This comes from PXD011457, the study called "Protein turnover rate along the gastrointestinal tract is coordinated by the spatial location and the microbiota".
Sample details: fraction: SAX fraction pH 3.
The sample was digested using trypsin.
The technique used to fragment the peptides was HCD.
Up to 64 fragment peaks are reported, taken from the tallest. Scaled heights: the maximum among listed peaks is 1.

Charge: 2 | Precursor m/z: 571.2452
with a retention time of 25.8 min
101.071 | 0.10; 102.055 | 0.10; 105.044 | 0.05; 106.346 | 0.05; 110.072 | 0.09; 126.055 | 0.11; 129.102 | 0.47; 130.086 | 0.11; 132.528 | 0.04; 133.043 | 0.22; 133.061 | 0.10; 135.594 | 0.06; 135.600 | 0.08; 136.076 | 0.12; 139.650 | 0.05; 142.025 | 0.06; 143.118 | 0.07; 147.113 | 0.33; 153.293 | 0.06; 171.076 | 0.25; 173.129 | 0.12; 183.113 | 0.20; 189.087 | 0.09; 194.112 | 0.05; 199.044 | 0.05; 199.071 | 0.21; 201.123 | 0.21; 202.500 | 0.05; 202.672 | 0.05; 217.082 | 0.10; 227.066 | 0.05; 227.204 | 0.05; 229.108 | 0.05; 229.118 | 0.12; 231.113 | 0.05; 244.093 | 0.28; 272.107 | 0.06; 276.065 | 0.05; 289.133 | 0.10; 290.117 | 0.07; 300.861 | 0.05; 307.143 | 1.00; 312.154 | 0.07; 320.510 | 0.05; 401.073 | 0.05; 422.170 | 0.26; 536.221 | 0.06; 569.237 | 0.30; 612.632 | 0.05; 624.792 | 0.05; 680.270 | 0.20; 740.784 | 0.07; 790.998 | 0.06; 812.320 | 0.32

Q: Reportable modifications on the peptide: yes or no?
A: Yes, modified as follows: carbamidomethylation on C8.

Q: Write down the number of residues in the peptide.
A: 9 residues long.

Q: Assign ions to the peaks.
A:
  147.113 y1 +K
  307.143 y2 +C[Carbamidomethyl]
  422.170 y3 +D
  569.237 y4 +F
  812.320 y6 +DQ
  217.082 b2 +ES
  129.102 y1-H2O
  130.086 y1-NH3
  289.133 y2-H2O
  290.117 y2-NH3
  680.270 y5-NH3
  199.071 b2-H2O
  312.154 b3-H2O
  102.055 a1
  189.087 a2
  173.129 internal SL-CO
  183.113 internal SL-H2O
  201.123 internal SL
  229.118 internal LD
  244.093 internal DQ
  276.065 internal DC[Carbamidomethyl]
  101.071 imm(Q)
  133.043 imm(C(cam))

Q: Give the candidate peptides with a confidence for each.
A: ESLDQFDC[Carbamidomethyl]K
Conf.: near certain
Alternative assignments: none found

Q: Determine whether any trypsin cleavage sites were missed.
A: No site was missed.

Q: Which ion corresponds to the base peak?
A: m/z 307.143, ion y2, the last 2 residues (CK), charge 1+.

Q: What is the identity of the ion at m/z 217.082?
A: m/z 217.082 represents b2, namely the first 2 residues (ES), charge 1+.

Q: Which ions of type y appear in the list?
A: y1, y2, y3, y4 and y6.